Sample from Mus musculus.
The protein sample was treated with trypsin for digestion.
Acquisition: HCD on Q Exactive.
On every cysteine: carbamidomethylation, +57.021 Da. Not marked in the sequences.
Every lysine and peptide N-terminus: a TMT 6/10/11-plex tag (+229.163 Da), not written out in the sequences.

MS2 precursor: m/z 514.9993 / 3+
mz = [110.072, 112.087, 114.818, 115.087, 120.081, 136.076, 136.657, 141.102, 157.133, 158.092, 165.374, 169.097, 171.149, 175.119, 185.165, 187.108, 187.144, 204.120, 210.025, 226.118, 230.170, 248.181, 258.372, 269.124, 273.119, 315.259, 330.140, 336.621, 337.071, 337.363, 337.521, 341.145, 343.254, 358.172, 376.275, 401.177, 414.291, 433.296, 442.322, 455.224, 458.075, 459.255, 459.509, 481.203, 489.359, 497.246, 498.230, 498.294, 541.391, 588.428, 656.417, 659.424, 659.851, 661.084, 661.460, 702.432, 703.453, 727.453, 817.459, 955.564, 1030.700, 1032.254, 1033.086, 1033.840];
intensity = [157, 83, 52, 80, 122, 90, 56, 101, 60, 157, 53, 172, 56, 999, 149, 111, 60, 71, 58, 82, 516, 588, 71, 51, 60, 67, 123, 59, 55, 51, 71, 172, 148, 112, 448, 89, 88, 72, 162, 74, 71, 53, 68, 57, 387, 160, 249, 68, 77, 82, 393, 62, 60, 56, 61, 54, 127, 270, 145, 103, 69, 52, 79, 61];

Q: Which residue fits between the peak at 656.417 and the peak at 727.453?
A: The spacing comes out at 71.036. That corresponds to alanine (A), residue mass 71.037.

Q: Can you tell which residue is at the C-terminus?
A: K, that is, lysine.

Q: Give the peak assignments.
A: 230.170: whole tag, 315.259: a_1, 343.254: b_1, 376.275: y_1, 442.322: b_2, 489.359: y_2, 541.391: b_3, 588.428: y_3, 656.417: b_4, 703.453: y_4, 727.453: b_5, 955.564: b_7

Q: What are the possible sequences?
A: IVVDAIDVLK (confidence 99%)

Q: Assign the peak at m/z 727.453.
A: mz=727.453; ion=b_5; description=the first 5 residues (IVVDA), charge 1+